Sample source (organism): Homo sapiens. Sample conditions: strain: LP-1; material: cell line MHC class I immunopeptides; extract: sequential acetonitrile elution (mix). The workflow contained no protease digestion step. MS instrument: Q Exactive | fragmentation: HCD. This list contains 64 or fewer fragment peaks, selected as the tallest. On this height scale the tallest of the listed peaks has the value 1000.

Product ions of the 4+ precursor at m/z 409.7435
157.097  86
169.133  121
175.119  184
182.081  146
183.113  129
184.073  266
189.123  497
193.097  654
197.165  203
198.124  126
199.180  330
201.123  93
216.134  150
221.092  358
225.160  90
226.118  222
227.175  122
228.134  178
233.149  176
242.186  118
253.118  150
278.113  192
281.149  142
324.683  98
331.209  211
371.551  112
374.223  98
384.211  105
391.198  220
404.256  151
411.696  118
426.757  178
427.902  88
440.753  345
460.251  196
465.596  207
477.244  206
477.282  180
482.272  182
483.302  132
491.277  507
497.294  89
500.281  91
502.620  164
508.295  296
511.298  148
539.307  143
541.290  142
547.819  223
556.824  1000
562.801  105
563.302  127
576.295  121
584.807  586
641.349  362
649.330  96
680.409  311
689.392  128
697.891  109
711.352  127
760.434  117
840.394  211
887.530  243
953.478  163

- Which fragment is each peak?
  y(1) 175.119, y(3) 331.209, y(4) 460.251, y(6) 711.352, y(7) 840.394, y(8) 953.478, y(8)^2 477.244, y(9)^2 541.290, y(10)^2 584.807, y(11)^2 641.349, y(11)^3 427.902, y(12)^2 697.891, y(12)^3 465.596, y(13)^3 508.295, b(2) 242.186, y(7)-H2O^2 411.696, y(10)-NH3^2 576.295, b(2)-NH3 225.160, b(3)-H2O^2 169.133

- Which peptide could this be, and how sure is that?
  IKIISKIENHEGVR (prob. 99%)

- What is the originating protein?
  Pyruvate kinase PKM (PKM, P14618), residues 265 to 278.